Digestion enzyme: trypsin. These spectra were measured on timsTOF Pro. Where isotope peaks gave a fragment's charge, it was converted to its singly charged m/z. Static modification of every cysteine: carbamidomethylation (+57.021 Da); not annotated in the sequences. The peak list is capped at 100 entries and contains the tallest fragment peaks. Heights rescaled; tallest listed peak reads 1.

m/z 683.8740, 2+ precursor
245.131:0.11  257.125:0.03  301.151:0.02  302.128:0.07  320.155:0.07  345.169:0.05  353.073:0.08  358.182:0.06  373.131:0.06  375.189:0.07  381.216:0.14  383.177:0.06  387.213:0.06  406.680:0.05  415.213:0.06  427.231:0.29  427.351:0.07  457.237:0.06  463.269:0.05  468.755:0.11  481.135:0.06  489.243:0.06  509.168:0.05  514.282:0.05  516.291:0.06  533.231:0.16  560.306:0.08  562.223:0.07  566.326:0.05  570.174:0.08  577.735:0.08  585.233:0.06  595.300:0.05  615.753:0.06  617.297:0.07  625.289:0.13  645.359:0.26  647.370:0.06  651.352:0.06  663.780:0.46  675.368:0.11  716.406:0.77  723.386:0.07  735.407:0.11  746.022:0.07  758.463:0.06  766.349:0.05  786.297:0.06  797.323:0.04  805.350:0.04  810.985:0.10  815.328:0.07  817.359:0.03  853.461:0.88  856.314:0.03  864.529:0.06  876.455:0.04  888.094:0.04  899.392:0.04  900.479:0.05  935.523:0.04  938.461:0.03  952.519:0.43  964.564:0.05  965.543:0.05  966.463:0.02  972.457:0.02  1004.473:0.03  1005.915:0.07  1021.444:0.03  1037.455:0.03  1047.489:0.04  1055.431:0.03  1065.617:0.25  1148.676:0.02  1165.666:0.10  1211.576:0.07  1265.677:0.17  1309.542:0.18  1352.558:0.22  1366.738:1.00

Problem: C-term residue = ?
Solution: Residue: arginine (R).

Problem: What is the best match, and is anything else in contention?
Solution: TAEIVHAATANLR (high)

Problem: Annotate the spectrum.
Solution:
| m/z | ion |
|---|---|
| 302.128 | b3 |
| 415.213 | b4 |
| 427.231 | y8++ |
| 514.282 | b5 |
| 645.359 | y6 |
| 651.352 | b6 |
| 675.368 | parent-NH3++ |
| 716.406 | y7 |
| 853.461 | y8 |
| 876.455 | b9-H2O |
| 952.519 | y9 |
| 1065.617 | y10 |
| 1265.677 | y12 |
| 1366.738 | parent |

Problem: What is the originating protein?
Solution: Dual E2 ubiquitin-conjugating enzyme/E3 ubiquitin-protein ligase BIRC6 (Birc6, O88738), residues 4509 to 4521.